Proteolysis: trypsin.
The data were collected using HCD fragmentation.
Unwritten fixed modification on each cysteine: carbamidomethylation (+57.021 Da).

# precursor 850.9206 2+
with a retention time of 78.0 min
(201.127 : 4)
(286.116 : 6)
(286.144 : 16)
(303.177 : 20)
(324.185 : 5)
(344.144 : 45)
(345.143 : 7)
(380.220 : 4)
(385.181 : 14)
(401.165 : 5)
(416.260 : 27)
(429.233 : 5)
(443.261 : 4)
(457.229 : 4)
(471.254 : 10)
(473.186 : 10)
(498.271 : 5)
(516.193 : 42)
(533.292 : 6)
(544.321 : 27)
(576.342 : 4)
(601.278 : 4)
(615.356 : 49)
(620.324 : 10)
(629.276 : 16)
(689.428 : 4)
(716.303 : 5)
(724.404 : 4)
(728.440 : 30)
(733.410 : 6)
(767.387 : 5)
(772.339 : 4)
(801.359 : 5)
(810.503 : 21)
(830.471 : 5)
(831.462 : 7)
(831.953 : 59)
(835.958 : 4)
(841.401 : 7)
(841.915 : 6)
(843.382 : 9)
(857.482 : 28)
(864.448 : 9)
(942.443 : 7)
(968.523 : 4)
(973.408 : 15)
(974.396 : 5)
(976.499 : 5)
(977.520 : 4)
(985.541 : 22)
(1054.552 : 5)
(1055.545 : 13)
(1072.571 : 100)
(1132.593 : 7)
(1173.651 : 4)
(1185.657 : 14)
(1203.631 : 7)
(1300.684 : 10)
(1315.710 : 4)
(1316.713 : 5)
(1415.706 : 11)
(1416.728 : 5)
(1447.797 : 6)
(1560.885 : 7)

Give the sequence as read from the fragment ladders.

The precursor sits at m/z 850.9206 with charge 2+, so the neutral mass is 1699.827 Da.

Stepping through the y ions from the C-terminus, beginning from water plus a proton (19.018):
y2 303.177: +284.159 = a gap, perhaps Q + R
y3 416.260: +113.083 = L/I
y4 544.321: +128.061 = Q
y5 615.356: +71.035 = A
y6 728.440: +113.084 = L/I
y7 857.482: +129.042 = E
y8 985.541: +128.059 = Q
y9 1072.571: +87.030 = S
y10 1185.657: +113.086 = L/I
y11 1300.684: +115.027 = D
y12 1415.706: +115.022 = D
Mass difference, last y ion to MH+: 285.13 = a gap, perhaps E + R, or V + W

Series: b; read from: N-terminus; start: a proton (1.007):
b? 401.165: +400.158 = an unassigned stretch
b? 516.193: +115.028 = D
b? 629.276: +113.083 = L/I
b? 716.303: +87.027 = S
b? 973.408: +257.105 = a gap, perhaps A + W, or E + Q

Result: <285.13>DDLSQELAQL<284.159>, incomplete where a mass is shown. Leu and Ile weigh the same, so both are written L.

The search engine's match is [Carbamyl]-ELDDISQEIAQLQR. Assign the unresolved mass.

285.13: [Carbamyl]-EL, 285.132 by calculation
284.159: QR, 284.160 by calculation
Peptide mass: 1699.838 Da (calculated).

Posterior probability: 99%
Fragment matches: 303.177: y2, 344.144: internal LDD, 401.165: b3, 416.260: y3, 457.229: internal LDDI, 516.193: b4, 544.321: y4, 601.278: a5, 615.356: y5, 629.276: b5, 716.303: b6, 728.440: y6, 841.915: p-18^2, 857.482: y7, 968.523: y8-17, 973.408: b8, 985.541: y8, 1054.552: y9-18, 1055.545: y9-17, 1072.571: y9, 1185.657: y10, 1300.684: y11, 1415.706: y12